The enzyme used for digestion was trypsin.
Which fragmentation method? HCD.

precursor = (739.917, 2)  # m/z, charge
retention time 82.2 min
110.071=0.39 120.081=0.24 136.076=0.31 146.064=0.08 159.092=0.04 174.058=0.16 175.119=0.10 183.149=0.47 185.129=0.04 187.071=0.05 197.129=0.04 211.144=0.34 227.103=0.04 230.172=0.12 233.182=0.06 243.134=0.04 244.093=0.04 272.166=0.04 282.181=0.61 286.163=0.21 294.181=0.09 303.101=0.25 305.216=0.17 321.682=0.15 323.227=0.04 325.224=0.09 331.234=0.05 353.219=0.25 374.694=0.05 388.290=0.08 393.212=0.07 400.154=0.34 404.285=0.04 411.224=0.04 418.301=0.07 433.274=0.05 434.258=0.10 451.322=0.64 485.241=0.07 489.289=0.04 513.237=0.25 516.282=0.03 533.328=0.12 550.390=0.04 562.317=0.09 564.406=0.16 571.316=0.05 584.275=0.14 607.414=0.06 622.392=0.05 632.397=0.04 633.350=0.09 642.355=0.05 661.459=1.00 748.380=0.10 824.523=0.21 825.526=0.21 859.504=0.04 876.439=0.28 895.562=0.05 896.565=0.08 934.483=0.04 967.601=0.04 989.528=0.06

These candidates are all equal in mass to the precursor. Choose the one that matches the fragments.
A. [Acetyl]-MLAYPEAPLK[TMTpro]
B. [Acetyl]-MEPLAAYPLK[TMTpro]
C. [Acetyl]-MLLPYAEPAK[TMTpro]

B, that is, [Acetyl]-MEPLAAYPLK[TMTpro].

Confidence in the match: firm
Labelled peaks: 661.459 = y3 | 451.322 = y1 | 282.181 = internal PLA | 400.154 = b3 | 136.076 = imm Y | 303.101 = b2 | 353.219 = internal PLAA | 513.237 = b4 | 825.526 = y4 isotope | 824.523 = y4 | 305.216 = tag ion | 174.058 = b1 | 564.406 = y2 | 584.275 = b5 | 146.064 = a1 | 485.241 = a4 | 895.562 = y5 | 411.224 = internal EPLA | 516.282 = internal PLAAY